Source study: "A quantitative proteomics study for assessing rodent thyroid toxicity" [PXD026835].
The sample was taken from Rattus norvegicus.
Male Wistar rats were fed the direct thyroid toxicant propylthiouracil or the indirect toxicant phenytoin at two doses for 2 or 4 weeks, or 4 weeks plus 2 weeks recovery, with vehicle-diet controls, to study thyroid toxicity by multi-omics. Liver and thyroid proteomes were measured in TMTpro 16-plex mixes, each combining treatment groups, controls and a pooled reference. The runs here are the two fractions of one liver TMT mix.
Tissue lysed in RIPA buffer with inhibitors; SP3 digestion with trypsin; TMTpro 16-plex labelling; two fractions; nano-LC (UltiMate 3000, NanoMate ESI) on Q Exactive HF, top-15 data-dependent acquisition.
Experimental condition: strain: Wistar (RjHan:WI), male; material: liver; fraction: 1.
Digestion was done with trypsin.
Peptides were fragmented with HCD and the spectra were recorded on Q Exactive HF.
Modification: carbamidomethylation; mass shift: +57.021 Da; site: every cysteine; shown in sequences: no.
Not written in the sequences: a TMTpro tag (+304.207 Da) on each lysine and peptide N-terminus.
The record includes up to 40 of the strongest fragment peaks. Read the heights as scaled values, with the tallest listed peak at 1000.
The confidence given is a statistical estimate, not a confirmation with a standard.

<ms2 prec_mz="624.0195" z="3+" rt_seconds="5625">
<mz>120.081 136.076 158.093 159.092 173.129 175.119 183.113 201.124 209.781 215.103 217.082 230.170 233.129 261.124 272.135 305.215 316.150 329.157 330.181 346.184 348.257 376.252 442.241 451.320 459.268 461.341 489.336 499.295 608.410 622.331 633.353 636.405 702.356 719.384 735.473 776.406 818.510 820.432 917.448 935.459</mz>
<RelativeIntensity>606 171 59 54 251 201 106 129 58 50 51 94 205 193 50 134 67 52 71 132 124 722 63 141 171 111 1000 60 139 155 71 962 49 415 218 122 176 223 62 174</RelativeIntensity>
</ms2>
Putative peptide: AIFVTVDTPYLGNR
Est. probability: 99%
Modified residues: only the fixed ones; Precursor mass error: +2.4 ppm; Bonds covered: 11 of 13; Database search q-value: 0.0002; Species: Rattus norvegicus; Measured neutral mass: 1869.037 Da; Stretches of unproven order: T5-V6, G12-N13
Identified fragments:
- y1, 175.119
- y3, 346.184
- y4, 459.268
- y5, 622.331
- y6, 719.384
- y7, 820.432
- y8, 935.459
- b1, 376.252
- b2, 489.336
- b3, 636.405
- b4, 735.473
- y1-NH3, 158.093
- y2-NH3, 272.135
- y3-NH3, 329.157
- y4-NH3, 442.241
- y6-NH3, 702.356
- y8-H2O, 917.448
- b5-H2O, 818.510
- a1, 348.257
- a2, 461.341
- a3, 608.410
- internal VT-CO, 173.129
- internal VT-H2O, 183.113
- internal VT, 201.124
- internal VD, 215.103
- internal DT, 217.082
- internal PY-CO, 233.129
- internal PY, 261.124
- internal TVD, 316.150
- Imm-F, 120.081
- Imm-Y, 136.076
- tag ion, 305.215